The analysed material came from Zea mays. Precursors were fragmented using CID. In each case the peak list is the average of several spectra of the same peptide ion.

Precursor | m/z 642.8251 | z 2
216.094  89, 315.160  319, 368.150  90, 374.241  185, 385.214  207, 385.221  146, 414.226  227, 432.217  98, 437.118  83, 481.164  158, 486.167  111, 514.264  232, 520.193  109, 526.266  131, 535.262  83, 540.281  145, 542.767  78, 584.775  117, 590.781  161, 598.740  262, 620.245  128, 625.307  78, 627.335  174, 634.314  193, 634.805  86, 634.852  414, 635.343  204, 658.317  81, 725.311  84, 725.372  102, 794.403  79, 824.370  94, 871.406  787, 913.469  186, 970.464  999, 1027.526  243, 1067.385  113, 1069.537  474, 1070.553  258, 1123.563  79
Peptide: SQVVDELEHTK
ID confidence: near certain, 99%
Alternative assignments: none close
Modifications: none
Elemental formula: C54H89N15O21
Monoisotopic mass: 1283.6357 Da
Share of listed intensity explained: 54%
Backbone bonds with an ion: 6 of 10
Fragment ions:
216.094  89 [b2], 315.160  319 [b3], 368.150  90 [int(EHT)], 374.241  185 [unassigned], 385.214  207 [y3], 385.221  146 [unassigned], 414.226  227 [b4], 432.217  98 [unassigned], 437.118  83 [unassigned], 481.164  158 [unassigned], 486.167  111 [unassigned], 514.264  232 [y4], 520.193  109 [unassigned], 526.266  131 [y9-H2O++], 535.262  83 [y9++], 540.281  145 [unassigned], 542.767  78 [unassigned], 584.775  117 [unassigned], 590.781  161 [y10-NH3++], 598.740  262 [unassigned], 620.245  128 [unassigned], 625.307  78 [unassigned], 627.335  174 [y5], 634.314  193 [unassigned], 634.805  86 [unassigned], 634.852  414 [unassigned], 635.343  204 [unassigned], 658.317  81 [unassigned], 725.311  84 [unassigned], 725.372  102 [unassigned], 794.403  79 [unassigned], 824.370  94 [unassigned], 871.406  787 [y7], 913.469  186 [unassigned], 970.464  999 [y8], 1027.526  243 [unassigned], 1067.385  113 [unassigned], 1069.537  474 [y9], 1070.553  258 [y9 isotope], 1123.563  79 [unassigned]